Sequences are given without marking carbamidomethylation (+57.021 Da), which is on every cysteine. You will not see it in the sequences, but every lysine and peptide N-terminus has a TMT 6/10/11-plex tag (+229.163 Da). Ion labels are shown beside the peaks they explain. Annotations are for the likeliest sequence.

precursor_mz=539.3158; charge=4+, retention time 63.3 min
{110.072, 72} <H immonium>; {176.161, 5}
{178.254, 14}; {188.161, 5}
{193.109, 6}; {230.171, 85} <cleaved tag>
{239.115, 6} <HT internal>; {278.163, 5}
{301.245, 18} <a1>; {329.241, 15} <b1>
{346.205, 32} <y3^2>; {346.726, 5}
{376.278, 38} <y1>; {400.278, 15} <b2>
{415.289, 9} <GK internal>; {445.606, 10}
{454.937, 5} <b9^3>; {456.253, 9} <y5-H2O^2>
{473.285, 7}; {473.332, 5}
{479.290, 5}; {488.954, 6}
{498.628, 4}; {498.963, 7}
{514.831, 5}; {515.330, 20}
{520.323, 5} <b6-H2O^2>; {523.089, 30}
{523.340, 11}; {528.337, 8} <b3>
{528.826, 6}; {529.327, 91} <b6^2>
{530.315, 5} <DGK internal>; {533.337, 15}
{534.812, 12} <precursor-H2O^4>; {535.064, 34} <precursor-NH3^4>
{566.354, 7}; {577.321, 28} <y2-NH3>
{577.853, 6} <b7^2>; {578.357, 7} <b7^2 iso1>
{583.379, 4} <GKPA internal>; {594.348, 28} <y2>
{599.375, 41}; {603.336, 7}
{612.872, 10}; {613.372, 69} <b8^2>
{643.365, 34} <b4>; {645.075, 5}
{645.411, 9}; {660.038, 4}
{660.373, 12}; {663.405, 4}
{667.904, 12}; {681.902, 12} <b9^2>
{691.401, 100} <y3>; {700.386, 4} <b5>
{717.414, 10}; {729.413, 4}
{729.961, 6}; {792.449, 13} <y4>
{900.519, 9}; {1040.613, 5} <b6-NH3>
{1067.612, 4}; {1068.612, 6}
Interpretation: VAQDGKPAHTPW(+31.99)K
Reliability: 90%
Theoretical neutral mass: 2153.2202 Da | Explained intensity: 70% | Bond coverage: 12 of 12 | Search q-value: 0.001 | Measured neutral mass: 2153.234 Da | Order taken from the database: none

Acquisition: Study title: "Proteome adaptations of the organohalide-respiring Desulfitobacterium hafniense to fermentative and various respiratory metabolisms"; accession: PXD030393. Biological source: Desulfitobacterium hafniense DCB-2. Sample details: strain: DCB-2; material: cells; extract: OFF-Gel peptide fraction; fraction: 11. Peptides were produced with trypsin as the protease. Instrument = Orbitrap Fusion Lumos; fragmentation = HCD.